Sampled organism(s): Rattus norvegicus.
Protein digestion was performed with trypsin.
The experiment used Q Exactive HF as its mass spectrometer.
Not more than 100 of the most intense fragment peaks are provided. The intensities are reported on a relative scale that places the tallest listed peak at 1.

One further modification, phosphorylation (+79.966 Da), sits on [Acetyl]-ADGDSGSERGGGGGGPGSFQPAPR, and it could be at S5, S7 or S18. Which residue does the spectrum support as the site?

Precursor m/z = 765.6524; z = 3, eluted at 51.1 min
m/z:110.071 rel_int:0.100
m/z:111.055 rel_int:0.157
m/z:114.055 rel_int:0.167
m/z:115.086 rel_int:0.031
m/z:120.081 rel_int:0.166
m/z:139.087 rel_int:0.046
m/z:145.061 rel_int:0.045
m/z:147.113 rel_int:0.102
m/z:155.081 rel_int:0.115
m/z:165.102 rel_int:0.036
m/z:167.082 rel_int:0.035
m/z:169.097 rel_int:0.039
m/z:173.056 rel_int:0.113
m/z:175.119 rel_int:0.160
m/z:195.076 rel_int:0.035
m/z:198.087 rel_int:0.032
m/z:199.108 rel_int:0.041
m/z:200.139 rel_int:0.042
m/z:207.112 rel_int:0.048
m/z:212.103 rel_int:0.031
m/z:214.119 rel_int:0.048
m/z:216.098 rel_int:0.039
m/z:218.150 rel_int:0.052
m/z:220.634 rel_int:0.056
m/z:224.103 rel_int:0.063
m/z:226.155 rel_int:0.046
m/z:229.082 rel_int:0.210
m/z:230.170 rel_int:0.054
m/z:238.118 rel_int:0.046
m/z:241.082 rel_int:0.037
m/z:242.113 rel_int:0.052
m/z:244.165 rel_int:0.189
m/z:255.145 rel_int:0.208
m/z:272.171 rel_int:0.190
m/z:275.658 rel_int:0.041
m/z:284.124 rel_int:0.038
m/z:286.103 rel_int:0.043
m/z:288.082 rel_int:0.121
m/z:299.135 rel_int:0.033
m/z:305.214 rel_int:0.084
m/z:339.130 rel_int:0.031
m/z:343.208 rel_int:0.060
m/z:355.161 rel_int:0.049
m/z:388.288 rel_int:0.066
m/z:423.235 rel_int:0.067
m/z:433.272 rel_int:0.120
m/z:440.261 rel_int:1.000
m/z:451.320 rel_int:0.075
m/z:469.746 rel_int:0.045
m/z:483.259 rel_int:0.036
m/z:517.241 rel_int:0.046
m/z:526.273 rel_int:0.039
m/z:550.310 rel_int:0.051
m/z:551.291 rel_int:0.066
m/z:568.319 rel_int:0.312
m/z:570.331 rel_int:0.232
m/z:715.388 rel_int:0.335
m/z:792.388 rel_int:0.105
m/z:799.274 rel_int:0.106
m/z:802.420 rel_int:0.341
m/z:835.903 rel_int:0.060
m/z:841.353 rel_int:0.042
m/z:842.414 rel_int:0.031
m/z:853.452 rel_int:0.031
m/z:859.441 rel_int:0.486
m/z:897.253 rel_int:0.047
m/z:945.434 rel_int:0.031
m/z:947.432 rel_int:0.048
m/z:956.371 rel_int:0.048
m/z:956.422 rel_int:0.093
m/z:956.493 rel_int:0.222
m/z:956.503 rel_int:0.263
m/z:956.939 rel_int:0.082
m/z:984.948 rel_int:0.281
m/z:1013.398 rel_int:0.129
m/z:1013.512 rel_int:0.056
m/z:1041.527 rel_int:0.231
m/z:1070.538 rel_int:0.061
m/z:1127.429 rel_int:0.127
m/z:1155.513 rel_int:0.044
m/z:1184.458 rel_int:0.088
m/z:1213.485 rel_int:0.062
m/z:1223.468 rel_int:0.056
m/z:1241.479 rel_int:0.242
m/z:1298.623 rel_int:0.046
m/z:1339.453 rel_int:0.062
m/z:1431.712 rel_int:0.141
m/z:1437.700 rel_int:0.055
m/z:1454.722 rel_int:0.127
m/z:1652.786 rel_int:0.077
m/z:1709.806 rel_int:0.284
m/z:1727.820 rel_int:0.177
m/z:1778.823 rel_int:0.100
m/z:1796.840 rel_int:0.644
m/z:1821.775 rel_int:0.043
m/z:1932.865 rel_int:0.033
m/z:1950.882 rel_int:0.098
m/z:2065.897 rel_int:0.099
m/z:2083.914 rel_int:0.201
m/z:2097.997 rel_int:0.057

It is on S5, making the peptide [Acetyl]-ADGDS[Phospho]GSERGGGGGGPGSFQPAPR. The observation of y18++ at 835.903 and y19 at 1727.820 is consistent with S5 and inconsistent with S7. There is a fit between y7 at 802.420, y8 at 859.441 and y9 at 956.493 and S5, and none between y7 at 802.420, y8 at 859.441 and y9 at 956.493 and S18.

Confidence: high
Close rivals: [Acetyl]-ADGDSGS[Phospho]ERGGGGGGPGSFQPAPR [very low]
Interpreted peaks (best match): 114.06 = b1, 120.08 = imm F, 145.06 = internal GS, 155.08 = internal GP, 169.10 = internal PA, 173.06 = internal DG, 175.12 = y1, 212.10 = internal GGP, 220.63 = y4++, 224.10 = internal PGS-H2O, 229.08 = b2, 242.11 = internal PGS, 255.15 = y2-NH3, 272.17 = y2, 286.10 = b3, 288.08 = internal DGD, 299.14 = internal GPGS, 343.21 = y3, 423.24 = y4-NH3, 440.26 = y4, 469.75 = y9-H2O++, 517.24 = internal PGSFQ, 551.29 = y5-NH3, 568.32 = y5, 715.39 = y6, 792.39 = y17++, 802.42 = y7, 835.90 = y18++, 842.41 = y8-NH3, 859.44 = y8, 956.37 = b10-H3PO4, 956.49 = y9, 984.95 = y22-H3PO4++, 1013.40 = b11-H3PO4, 1013.51 = y10, 1070.54 = y11, 1127.43 = b13-H3PO4, 1184.46 = b14-H3PO4, 1241.48 = b15-H3PO4, 1298.62 = y15, 1339.45 = b15, 1437.70 = y16-NH3, 1454.72 = y16, 1652.79 = y18-H2O, 1709.81 = y19-H2O, 1727.82 = y19, 1796.84 = y20-H3PO4, 2083.91 = y23-H3PO4